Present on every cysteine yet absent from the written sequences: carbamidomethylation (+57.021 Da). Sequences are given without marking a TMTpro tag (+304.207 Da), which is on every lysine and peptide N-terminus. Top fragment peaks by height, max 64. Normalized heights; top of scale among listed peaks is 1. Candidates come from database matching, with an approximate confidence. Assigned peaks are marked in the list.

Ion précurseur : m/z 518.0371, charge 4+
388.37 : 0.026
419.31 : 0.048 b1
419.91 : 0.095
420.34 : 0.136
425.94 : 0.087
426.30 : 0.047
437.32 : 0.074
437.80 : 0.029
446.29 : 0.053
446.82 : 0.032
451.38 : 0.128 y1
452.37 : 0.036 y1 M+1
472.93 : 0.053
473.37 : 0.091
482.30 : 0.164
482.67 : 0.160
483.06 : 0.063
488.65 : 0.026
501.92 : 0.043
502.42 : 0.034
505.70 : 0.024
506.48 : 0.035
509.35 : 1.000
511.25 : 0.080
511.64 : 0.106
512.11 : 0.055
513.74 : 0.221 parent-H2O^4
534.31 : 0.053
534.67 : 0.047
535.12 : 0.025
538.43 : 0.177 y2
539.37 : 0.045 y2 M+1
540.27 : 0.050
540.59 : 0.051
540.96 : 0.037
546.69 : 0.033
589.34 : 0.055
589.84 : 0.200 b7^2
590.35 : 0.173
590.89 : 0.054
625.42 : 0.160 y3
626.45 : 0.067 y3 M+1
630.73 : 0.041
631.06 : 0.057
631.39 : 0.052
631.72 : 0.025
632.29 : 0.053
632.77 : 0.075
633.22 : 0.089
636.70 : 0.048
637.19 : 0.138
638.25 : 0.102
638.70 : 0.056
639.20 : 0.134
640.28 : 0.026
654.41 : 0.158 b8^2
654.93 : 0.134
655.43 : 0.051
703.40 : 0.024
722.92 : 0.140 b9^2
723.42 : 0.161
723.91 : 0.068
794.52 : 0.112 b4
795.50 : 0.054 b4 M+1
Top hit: NVFEVREEHSSK, probability 99%
Formula: C78[13C]14H147N21[15N]4O28
Precursor mass error: -0.3 ppm
Matched intensity: 26%
Cleavages seen: 7 of 11
Protein: Semenogelin-2 (SEMG2, Q95196)
Organism: Macaca mulatta
Precursor neutral mass: 2068.119 Da
Cleavage: one end was not made by the enzyme

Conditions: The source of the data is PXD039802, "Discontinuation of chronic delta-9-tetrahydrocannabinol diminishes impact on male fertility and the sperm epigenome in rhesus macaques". Sample species: Macaca mulatta. Experimental condition: run type: fraction series; material: seminal fluid; mixed conditions: pre-THC, moderate THC, heavy THC and post-discontinuation samples plus pooled reference. Proteolytic enzyme: trypsin. The instrument was Orbitrap Fusion. Fragment m/z values are accurate only to about 0.5.